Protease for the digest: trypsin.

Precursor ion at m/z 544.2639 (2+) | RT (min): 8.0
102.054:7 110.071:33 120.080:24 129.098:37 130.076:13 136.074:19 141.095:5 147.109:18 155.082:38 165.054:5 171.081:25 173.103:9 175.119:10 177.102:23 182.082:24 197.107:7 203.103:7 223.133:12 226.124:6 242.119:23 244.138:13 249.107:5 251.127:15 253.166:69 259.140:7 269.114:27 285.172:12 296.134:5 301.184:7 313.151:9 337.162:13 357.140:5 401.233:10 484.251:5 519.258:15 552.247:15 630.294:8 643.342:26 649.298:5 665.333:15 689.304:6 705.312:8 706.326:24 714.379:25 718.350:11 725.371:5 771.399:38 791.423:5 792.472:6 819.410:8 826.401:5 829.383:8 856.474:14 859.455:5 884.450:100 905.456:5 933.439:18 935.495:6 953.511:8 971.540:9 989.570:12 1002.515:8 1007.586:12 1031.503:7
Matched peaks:
* 182.082 = y1 +Y
* 269.114 = y2 +S
* 519.258 = y4 +HI
* 718.350 = y6 +AQ
* 933.439 = y8 +SQ
* 155.082 = b2 +GP
* 706.326 = b7
* 819.410 = b8 +I
* 630.294 = y5-NH3
* 829.383 = y7-NH3
* 552.247 = b6-NH3
* 689.304 = b7-NH3
* 313.151 = internal-PSQ
* 337.162 = internal-AQH
* 110.071 = H immonium
* 136.074 = Y immonium
ID: GPSQAQHISY
Certainty: 0.99
Modified residues: none
Molecular formula: C47H70N14O16
Precursor mass error: +3.5 ppm
Intensity explained: 28%
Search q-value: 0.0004
Neutral mass: 1086.513 Da
Peptide ends: one end was not made by the enzyme
Stretches of unproven order: G1-P2, S3-Q4, A5-Q6